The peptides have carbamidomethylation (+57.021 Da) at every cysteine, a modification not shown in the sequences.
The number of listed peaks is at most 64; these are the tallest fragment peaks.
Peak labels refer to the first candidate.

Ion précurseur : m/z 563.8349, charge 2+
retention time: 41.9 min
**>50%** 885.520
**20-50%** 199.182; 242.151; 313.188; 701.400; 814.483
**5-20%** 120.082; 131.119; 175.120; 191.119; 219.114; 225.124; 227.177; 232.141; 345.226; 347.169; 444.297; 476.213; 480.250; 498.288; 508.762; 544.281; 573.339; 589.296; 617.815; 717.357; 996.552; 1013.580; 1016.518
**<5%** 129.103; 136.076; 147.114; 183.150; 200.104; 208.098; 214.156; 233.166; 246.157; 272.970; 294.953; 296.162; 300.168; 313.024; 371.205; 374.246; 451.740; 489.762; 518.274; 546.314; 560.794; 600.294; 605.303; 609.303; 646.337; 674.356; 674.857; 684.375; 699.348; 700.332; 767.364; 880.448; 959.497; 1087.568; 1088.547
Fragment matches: 175.120 (y1), 246.157 (y2), 345.226 (y3), 444.297 (y4), 573.339 (y5), 701.400 (y6), 814.483 (y7), 885.520 (y8), 1013.580 (y9), 242.151 (b2), 313.188 (b3), 684.375 (y6-17), 996.552 (y9-17), 498.288 (y9-18^2), 225.124 (b2-17), 296.162 (b3-17), 214.156 (a2), 200.104 (int QA)
Likeliest peptide: IQALQEVVAR
Posterior probability: 99%
PTMs: none
Formula: C49H87N15O15
Calculated monoisotopic mass: 1125.6506 Da
Matched intensity: 50%
Taxon: Homo sapiens
Precursor neutral mass: 1125.655 Da

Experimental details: Sample species: Homo sapiens. MS2 fragmentation method: HCD.